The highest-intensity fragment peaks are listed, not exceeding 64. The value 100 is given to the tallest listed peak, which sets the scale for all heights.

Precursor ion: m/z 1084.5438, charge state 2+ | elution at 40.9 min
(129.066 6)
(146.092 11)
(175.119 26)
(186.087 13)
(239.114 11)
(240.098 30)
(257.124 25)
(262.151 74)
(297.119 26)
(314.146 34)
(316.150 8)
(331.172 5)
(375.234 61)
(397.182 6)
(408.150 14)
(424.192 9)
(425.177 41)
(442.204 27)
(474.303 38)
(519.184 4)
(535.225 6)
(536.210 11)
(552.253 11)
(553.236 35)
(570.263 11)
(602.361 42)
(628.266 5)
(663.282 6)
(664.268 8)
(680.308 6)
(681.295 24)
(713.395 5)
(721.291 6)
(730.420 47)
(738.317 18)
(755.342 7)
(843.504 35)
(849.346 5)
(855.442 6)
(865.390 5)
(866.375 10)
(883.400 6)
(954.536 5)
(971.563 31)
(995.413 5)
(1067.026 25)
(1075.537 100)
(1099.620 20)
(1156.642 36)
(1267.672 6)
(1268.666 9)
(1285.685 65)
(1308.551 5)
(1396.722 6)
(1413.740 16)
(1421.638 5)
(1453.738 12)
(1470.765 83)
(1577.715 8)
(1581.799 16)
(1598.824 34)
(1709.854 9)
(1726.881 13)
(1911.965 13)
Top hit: QQGQQQGQQ(deam)GQQLQQVISR, 99%
Modifications: deamidation on Q9
Elemental formula: C87H146N32O33
Theoretical neutral mass: 2167.0730 Da
Mass error: +0.0 ppm
Backbone bonds with an ion: 17 of 18
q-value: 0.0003
Order not shown by the fragments: none
Labelled peaks: 1075.537 -> p-H2O 2+ | 1470.765 -> y(13) | 262.151 -> y(2) | 1285.685 -> y(11) | 375.234 -> y(3) | 730.420 -> y(6) | 602.361 -> y(5) | 425.177 -> b(4)-NH3 | 474.303 -> y(4) | 1156.642 -> y(10) | 553.236 -> b(5)-NH3 | 843.504 -> y(7) | 1598.824 -> y(14) | 314.146 -> b(3) | 971.563 -> y(8) | 240.098 -> b(2)-NH3 | 442.204 -> b(4) | 175.119 -> y(1) | 297.119 -> b(3)-NH3 | 257.124 -> b(2) | 681.295 -> b(6)-NH3 | 1099.620 -> y(9) | 738.317 -> b(7)-NH3 | 1413.740 -> y(12) | 1581.799 -> y(14)-NH3 | 186.087 -> int QG | 1911.965 -> y(17) | 1726.881 -> y(15) | 1453.738 -> y(13)-NH3 | 570.263 -> b(5) | 239.114 -> b(2)-H2O | 552.253 -> b(5)-H2O | 866.375 -> b(8)-NH3 | 424.192 -> b(4)-H2O | 1709.854 -> y(15)-NH3 | 1268.666 -> y(11)-NH3 | 755.342 -> b(7) | 883.400 -> b(8) | 1396.722 -> y(12)-NH3 | 680.308 -> b(6)-H2O | 1267.672 -> y(11)-H2O | 1421.638 -> b(13)-NH3 | 995.413 -> b(9)-NH3 | 713.395 -> y(6)-NH3 | 1308.551 -> b(12)-NH3 | 954.536 -> y(8)-NH3 | 865.390 -> b(8)-H2O

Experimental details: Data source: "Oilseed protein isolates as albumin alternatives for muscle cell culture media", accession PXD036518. Sample details: organism: Brassica napus; material: rapeseed protein isolate; extract: alkaline extraction, acid precipitation, soluble at pH 7.2, ultrafiltration 3 kDa. Proteins were digested with trypsin. MS2 spectra: HCD, acquired on Orbitrap Exploris 480.